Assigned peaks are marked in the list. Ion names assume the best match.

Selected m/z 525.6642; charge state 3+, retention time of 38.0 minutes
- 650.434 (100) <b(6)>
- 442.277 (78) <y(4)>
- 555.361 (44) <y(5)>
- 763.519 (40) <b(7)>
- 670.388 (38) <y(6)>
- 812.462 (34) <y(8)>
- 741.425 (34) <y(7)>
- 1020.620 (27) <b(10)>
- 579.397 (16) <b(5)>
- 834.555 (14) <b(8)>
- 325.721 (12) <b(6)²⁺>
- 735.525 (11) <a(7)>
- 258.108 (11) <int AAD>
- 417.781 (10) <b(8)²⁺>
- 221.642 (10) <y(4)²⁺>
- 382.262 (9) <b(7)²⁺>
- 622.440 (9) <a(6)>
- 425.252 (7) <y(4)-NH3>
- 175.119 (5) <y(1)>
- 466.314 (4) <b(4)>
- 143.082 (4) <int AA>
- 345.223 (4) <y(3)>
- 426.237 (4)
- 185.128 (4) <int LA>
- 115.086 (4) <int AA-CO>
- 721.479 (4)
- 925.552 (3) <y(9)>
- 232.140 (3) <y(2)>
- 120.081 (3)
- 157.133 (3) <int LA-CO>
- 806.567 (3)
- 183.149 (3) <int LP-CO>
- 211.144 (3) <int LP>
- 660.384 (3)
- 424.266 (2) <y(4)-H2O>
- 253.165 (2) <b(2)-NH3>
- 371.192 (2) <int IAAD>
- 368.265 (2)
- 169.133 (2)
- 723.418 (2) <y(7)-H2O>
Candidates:
  LRPVLAIAADLPLGR, 99%
Chemical formula: C72H127N21O18 | Theoretical neutral mass: 1573.9668 Da | Precursor error: +2.5 ppm | Matched intensity: 96% | Protein match: Glycosyl transferase group 1 (Amuc_0638, B2UPJ8) | Position in protein: 6-20

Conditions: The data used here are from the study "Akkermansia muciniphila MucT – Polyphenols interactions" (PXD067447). Organism(s): Akkermansia muciniphila ATCC BAA-835. Sample conditions: strain: MucT (ATCC BAA-835); material: cells; medium: basal medium; treatment: vehicle control; time: 21 h. The sample was digested using trypsin. Acquisition details: instrument Orbitrap Exploris 480, fragmentation HCD.